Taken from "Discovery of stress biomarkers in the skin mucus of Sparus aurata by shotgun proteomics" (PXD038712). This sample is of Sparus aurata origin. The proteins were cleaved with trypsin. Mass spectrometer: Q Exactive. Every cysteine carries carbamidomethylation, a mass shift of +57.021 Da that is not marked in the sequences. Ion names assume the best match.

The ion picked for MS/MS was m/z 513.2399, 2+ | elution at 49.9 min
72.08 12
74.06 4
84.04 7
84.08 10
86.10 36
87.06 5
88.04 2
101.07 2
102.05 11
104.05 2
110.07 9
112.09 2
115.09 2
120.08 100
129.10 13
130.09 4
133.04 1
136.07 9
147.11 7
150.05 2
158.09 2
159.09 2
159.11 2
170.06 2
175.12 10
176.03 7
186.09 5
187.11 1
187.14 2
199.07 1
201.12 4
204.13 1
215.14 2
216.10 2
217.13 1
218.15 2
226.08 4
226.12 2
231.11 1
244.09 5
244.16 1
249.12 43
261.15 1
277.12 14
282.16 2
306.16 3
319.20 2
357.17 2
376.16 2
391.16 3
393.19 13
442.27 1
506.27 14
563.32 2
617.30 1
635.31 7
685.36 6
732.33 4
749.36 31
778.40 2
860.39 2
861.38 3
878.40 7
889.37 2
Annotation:
175.12  y1
306.16  y2
393.19  y3
506.27  y4
635.31  y5
749.36  y6
878.40  y7
277.12  b2
391.16  b3
158.09  y1-NH3
376.16  y3-NH3
617.30  y5-H2O
732.33  y6-NH3
860.39  y7-H2O
861.38  y7-NH3
249.12  a2
201.12  int. LS
216.10  int. EN-CO
226.08  int. EN-H2O
244.09  int. EN
357.17  int. NEL
84.04  Imm-E-H2O
86.10  Imm-L/I
87.06  Imm-N
102.05  Imm-E
104.05  Imm-M
112.09  Imm-R-NH3
120.08  Imm-F
Best hit: FENELSMR (confidence 98%)
Elemental formula: C43H68N12O15S
Calculated mass: 1024.4648 Da
Observed mass: 1024.465 Da